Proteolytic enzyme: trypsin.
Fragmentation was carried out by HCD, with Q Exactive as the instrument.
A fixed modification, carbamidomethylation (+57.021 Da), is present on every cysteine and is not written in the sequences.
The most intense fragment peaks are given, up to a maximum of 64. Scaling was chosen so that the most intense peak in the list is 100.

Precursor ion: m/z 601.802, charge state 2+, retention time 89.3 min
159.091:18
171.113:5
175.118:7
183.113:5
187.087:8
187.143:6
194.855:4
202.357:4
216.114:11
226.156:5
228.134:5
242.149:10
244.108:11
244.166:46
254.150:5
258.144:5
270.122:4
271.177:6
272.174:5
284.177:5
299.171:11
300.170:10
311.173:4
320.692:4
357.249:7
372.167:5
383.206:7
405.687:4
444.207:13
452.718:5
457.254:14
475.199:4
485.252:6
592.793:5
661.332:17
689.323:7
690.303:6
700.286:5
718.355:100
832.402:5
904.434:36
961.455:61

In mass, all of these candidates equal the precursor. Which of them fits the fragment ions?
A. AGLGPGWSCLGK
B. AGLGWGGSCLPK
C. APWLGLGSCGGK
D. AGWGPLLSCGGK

Answer: B
Matched b and y ions per candidate: 5 for A, 10 for B, 0 for C and 1 for D.

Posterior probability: 99%
Peak identities: imm. W (159.091), int GL (171.113), int GW-CO (216.114), y2-H2O (226.156), int GLG (228.134), b3 (242.149), int GW (244.108), y2 (244.166), a4 (271.177), b4 (299.171), y3 (357.249), y8-NH3++ (444.207), y8++ (452.718), a5 (457.254), b5 (485.252), precursor-H2O++ (592.793), y6 (661.332), y7 (718.355), y8 (904.434), y9 (961.455)